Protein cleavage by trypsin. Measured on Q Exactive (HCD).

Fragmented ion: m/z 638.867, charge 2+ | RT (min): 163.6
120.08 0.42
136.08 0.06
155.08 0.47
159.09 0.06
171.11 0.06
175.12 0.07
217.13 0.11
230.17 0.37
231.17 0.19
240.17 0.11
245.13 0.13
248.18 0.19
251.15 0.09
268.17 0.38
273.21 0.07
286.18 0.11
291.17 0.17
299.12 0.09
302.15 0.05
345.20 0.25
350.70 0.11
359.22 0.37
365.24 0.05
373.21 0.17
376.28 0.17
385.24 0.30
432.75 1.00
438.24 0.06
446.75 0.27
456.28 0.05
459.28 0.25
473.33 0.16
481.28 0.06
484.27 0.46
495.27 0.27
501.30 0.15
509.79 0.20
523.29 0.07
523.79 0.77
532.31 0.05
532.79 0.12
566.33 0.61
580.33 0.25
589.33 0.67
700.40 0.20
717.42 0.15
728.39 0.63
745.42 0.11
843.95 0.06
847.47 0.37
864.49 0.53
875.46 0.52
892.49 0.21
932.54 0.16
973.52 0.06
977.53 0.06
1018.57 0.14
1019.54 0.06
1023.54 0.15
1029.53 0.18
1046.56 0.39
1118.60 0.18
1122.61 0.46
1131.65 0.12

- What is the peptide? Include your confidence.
  1) [TMT6plex]-DRPFFPGLV (confidence 99%)

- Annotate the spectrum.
  231.17 = y2+, 385.24 = y4+, 532.31 = y5+, 932.54 = y8+, 345.20 = b1+, 501.30 = b2+, 745.42 = b4+, 373.21 = b4++, 892.49 = b5+, 446.75 = b5++, 495.27 = b6++, 1046.56 = b7+, 523.79 = b7++, 580.33 = b8++, 484.27 = b2-NH3+, 728.39 = b4-NH3+, 875.46 = b5-NH3+, 438.24 = b5-NH3++, 1029.53 = b7-NH3+, 717.42 = a4+, 864.49 = a5+, 1018.57 = a7+, 268.17 = internal PGL, 302.15 = internal FPG, 120.08 = F immonium, 230.17 = intact tag

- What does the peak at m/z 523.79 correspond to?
  m/z 523.79 is b7++: the first 7 residues (DRPFFPG), charge 2+.

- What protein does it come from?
  Putative nucleoside diphosphate kinase (NME2P1, O60361), residues 42 to 50 (not unique: other genes encoding it, 1).